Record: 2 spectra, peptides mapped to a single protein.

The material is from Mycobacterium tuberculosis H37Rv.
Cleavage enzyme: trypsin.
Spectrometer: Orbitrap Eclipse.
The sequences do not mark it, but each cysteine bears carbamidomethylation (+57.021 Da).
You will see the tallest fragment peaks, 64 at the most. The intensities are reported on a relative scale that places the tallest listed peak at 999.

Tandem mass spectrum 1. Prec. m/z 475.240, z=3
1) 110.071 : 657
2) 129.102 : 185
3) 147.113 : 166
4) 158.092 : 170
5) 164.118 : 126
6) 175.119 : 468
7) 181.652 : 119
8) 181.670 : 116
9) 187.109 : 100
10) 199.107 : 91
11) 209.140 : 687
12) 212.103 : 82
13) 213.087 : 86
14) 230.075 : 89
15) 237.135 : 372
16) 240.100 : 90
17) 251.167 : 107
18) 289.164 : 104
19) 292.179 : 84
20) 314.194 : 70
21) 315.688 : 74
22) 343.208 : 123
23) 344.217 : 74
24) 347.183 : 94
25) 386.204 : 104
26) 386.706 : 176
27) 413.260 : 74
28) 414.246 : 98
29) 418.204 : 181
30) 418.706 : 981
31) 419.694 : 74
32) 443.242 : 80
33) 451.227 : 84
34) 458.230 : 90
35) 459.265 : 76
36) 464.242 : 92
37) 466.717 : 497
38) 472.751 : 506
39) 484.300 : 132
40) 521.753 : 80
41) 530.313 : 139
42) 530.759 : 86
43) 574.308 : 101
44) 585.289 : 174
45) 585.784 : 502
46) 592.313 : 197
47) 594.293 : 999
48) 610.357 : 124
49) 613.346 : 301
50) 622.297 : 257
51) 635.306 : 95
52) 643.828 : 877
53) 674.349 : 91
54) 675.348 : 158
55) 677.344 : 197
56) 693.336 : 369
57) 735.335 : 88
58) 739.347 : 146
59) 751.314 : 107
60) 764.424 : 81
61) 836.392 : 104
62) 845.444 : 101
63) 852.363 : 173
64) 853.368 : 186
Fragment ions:
y(10)(2+): 594.293
y(11)(2+): 643.828
a(2): 209.140
imm H: 110.071
y(8)(2+): 472.751
y(10)-17(2+): 585.784
y(1): 175.119
b(2): 237.135
y(5)-17: 613.346
y(10)-18(2+): 585.289
y(1)-17: 158.092
y(4)-17: 484.300
y(4)(2+): 251.167
b(3)-18: 347.183
y(8)-17(2+): 464.242
int. DN: 230.075
y(9)-17(2+): 521.753
y(3)-17: 413.260
y(5)(2+): 315.688
y(2)-17: 314.194
Plausible peptides: {"HVQDNAEEAVRR": "very high, 99%"}

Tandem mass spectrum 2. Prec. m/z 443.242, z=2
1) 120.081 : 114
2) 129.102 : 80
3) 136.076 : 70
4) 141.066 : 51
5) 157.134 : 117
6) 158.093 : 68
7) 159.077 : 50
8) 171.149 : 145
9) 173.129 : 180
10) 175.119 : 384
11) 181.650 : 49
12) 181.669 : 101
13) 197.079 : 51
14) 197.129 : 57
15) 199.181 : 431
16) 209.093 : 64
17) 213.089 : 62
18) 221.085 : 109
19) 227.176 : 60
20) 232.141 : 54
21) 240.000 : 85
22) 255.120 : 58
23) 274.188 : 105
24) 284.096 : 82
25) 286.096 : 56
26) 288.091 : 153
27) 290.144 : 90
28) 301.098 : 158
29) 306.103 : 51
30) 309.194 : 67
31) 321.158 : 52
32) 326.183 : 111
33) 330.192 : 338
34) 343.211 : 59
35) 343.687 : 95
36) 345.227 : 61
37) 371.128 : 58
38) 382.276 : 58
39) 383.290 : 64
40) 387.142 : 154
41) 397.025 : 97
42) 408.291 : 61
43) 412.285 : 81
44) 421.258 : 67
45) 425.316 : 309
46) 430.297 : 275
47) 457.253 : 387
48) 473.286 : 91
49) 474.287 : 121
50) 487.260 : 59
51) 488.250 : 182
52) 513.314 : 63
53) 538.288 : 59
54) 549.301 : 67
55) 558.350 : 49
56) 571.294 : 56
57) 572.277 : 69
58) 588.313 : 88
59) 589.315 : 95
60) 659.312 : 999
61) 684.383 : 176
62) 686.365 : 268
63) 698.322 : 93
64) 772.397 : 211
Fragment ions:
y(6): 659.312
a(2): 199.181
y(4): 457.253
y(1): 175.119
y(7): 772.397
y(3)-17: 326.183
y(5): 572.277
y(1)-17: 158.093
b(2): 227.176
y(3): 343.211
y(6)-18(2+): 321.158
Plausible peptides: {"LLSDNPAR": "very high, 99%"}

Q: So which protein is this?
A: Probable 5-oxoprolinase OplA (5-oxo-L-prolinase) (Pyroglutamase) (5-OPASE) (oplA, P95223).

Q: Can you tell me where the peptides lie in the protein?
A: LLSDNPAR (33-40), HVQDNAEEAVRR (910-921).

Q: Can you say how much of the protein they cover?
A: Coverage 2% (20/1209 residues).